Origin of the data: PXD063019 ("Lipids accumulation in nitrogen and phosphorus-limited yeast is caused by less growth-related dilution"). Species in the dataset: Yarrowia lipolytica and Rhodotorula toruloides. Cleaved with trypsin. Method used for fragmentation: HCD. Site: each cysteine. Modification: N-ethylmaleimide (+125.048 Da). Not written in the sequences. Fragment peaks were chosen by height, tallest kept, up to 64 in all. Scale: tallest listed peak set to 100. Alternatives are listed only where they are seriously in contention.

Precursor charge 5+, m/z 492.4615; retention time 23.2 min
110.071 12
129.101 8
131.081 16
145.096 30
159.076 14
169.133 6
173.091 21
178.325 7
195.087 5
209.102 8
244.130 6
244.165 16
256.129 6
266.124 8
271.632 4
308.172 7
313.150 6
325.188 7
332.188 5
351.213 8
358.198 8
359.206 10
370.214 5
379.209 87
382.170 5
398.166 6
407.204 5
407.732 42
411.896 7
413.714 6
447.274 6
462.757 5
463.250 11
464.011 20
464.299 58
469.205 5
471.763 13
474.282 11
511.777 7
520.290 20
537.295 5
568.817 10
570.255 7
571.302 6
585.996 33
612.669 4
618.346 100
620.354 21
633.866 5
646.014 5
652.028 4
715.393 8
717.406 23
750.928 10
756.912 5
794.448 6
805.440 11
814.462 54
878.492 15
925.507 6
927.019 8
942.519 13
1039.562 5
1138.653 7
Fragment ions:
y2	244.165
y6	620.354
y7	717.406
y7++	359.206
y8	814.462
y8++	407.732
y9	942.519
y9++	471.763
y11	1138.653
y12++	633.866
y14++	750.928
y15++	794.448
y17++	878.492
y17+++	585.996
y18++	927.019
y18+++	618.346
y19+++	652.028
b2	173.091
b20+++	646.014
y1-H2O	129.101
y9-NH3	925.507
y9-NH3++	463.250
b4-H2O	313.150
a2	145.096
internal AS-CO	131.081
internal AS	159.076
internal AH	209.102
internal PAS	256.129
internal PVQ	325.188
internal PPPAHA	571.302
H immonium	110.071
Peptide call: TASASSTPPASPHKPVQPPPAHAPK [very strong, 99%]
Theoretical neutral mass: 2457.2765 Da; Source protein: Voltage gated chloride channel domain-containing protein (FGENESH: predicted gene_8.508, A0A0K3CJH0); Species: Rhodotorula toruloides